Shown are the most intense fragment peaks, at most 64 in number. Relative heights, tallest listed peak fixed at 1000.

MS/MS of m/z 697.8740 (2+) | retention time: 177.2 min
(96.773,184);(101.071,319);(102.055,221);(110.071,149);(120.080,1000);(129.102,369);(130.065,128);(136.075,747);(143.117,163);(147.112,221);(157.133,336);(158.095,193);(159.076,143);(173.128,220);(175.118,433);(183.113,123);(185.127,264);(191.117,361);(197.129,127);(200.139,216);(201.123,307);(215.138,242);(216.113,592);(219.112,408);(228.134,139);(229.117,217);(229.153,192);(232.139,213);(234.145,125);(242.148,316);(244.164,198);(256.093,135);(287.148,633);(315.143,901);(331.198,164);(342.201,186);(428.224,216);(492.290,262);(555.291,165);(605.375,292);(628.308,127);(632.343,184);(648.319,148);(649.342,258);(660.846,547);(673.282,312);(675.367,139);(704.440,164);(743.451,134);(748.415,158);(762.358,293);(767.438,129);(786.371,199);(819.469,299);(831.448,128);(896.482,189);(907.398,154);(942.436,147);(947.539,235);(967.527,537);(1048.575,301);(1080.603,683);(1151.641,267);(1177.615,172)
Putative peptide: (cam)-WAIAEVLSHSPK 85%
Mods: carbamidomethylation on the N-terminus; Calculated monoisotopic mass: 1393.7354 Da; Precursor mass error: -1.4 ppm; Backbone bonds with an ion: 9 of 11; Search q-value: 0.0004; Neutral mass: 1393.733 Da
Peak annotations:
315.14: b2
1080.60: y10
287.15: a2
216.11: a1
967.53: y9
129.10: y1-H2O
1151.64: y11
102.06: immonium E
147.11: y1
428.22: b3
244.16: y2
896.48: y8
342.20: internal EVL
555.29: y5
331.20: y3
110.07: immonium H
767.44: y7
628.31: b5

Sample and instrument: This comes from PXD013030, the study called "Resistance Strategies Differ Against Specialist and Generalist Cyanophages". The proteins were cleaved with trypsin. The measurements used Q Exactive as the mass spectrometer and HCD for fragmentation.